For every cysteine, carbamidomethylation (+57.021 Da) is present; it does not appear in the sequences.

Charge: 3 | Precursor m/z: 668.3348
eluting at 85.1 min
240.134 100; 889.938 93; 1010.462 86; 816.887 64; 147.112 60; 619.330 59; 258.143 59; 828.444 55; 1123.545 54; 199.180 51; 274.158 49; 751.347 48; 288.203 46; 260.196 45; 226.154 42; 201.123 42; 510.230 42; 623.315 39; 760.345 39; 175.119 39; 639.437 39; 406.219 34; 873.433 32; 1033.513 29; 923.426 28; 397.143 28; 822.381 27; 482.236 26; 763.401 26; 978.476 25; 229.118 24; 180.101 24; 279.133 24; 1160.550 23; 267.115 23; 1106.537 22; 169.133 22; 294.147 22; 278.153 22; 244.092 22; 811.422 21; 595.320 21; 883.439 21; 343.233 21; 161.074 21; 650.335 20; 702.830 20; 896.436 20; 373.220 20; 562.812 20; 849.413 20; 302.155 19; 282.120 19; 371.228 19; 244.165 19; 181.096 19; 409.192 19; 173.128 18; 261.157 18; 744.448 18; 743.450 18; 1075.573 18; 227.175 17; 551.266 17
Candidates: {"GSIILDSGHLSTASSSDDLK": 0.99}
Error: -1.5 ppm
Cleavages seen: 11 of 19
Order not fixed by the main ion series: G1-I3, S7-H9, S14-D18
Explained peaks: 147.11 = y1, 240.13 = b3-18, 258.14 = b3, 260.20 = y2, 282.12 = int SGH, 343.23 = a4, 371.23 = b4, 397.14 = int DSGH, 702.83 = y14^2+, 751.35 = y7, 760.35 = y15^2+, 816.89 = y16^2+, 822.38 = y8, 873.43 = y17^2+, 923.43 = y9, 1010.46 = y10, 1123.55 = y11

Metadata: Sample source (organism): Mus musculus. The sample: genotype: wild type. Peptides were generated by digestion with trypsin. MS/MS on Q Exactive Plus, fragmentation by HCD.